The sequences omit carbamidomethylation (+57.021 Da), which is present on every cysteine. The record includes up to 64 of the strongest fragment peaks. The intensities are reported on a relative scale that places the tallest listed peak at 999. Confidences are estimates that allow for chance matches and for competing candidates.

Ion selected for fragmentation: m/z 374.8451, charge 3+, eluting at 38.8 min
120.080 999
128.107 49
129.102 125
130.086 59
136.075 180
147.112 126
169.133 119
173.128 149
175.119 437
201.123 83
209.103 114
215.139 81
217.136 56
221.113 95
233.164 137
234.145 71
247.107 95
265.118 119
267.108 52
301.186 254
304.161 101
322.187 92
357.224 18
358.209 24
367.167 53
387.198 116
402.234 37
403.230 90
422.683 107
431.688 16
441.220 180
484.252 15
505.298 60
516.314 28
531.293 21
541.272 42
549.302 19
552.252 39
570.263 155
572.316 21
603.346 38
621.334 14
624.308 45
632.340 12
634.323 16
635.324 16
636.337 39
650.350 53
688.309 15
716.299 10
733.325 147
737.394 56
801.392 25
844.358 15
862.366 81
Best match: FIEYEHER
Certainty: 99%
Close rivals: none
Mods: none
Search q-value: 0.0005
Measured neutral mass: 1121.513 Da
Peptide ends: one end was not made by the enzyme
Ion assignments: {"F immonium": 120.080, "Y immonium": 136.075, "y1": 175.119, "y3^2": 221.113, "a2": 233.164, "int. EH": 267.108, "y2": 304.161, "y5^2": 367.167, "y6-H2O^2": 422.683, "y6^2": 431.688, "y3": 441.220, "y4-H2O": 552.252, "y4": 570.263, "y5-NH3": 716.299, "y5": 733.325, "y6-H2O": 844.358, "y6": 862.366}

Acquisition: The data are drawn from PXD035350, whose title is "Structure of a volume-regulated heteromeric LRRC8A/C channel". Species listed for the study: Homo sapiens and Mus musculus. Proteins were cut into peptides with trypsin. Source instrument: Orbitrap Exploris 480.